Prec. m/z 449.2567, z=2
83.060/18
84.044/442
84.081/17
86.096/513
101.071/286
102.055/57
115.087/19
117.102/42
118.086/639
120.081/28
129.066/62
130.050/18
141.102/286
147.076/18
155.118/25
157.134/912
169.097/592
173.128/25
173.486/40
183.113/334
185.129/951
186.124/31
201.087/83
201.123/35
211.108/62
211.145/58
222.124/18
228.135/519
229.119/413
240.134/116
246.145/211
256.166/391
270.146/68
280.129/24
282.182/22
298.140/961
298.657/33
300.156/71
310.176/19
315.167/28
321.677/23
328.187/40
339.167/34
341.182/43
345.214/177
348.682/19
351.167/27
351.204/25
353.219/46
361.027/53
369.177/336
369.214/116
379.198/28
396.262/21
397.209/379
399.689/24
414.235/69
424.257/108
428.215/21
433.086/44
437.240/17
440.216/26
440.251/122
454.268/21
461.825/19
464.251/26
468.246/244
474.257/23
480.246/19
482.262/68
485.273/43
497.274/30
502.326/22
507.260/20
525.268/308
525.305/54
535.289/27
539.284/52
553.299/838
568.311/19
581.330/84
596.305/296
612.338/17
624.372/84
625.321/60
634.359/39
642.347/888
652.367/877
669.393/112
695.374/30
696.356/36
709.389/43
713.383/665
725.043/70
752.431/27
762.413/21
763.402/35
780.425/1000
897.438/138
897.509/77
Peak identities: y1 +V = 118.086; y2 +Q = 246.145; y3 +V = 345.214; y4 +E = 474.257; y6 +PA = 642.347; y7 +A = 713.383; b2 +AL = 185.129; b3 +A = 256.166; b4 +P = 353.219; b5 +A = 424.257; b6 +E = 553.299; b7 +V = 652.367; b8 +Q = 780.425; y2-H2O = 228.135; y2-NH3 = 229.119; y3-NH3 = 328.187; y6-NH3 = 625.321; y7-H2O = 695.374; y7-NH3 = 696.356; b6-H2O = 535.289; b7-H2O = 634.359; b8-H2O = 762.413; b8-NH3 = 763.402; a2 = 157.134; a5 = 396.262; a6 = 525.305; a7 = 624.372; a8 = 752.431; prec-H2O++ = 440.251; prec = 897.509; internal AP-CO = 141.102; internal AP = 169.097; internal AE = 201.087; internal APA = 240.134; internal PAE-H2O = 280.129; internal LAP = 282.182; internal PAE = 298.140; internal AEV = 300.156; internal APAE = 369.177; internal PAEV = 397.209; internal AEVQ = 428.215; internal PAEVQ = 525.268; immonium E-H2O = 84.044; immonium L/I = 86.096; immonium Q = 101.071; immonium E = 102.055
Sequence: ALAPAEVQV
Confidence: 99%
Could also be: n/a
Modifications: none | Error: +2.4 ppm | Explained intensity: 83% | Bonds covered: 7 of 8 | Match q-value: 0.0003 | From protein: Metal transporter CNNM3 (CNNM3, Q8NE01) | Residues: 160-168 | Measured neutral mass: 896.499 Da | Order taken from the database: A1-L2

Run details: Organism(s): Homo sapiens. Conditions of this sample: run type: fraction series; strain: SK-N-MC expressing HLA-A*02:01; material: cells; health: Ewing sarcoma; treatment: untreated; extract: HLA class I peptides (bb7.2 immunoprecipitation); fraction: 7. The peptides under study were measured in the absence of a protease digestion step. Mass spectrometer used: Orbitrap Fusion.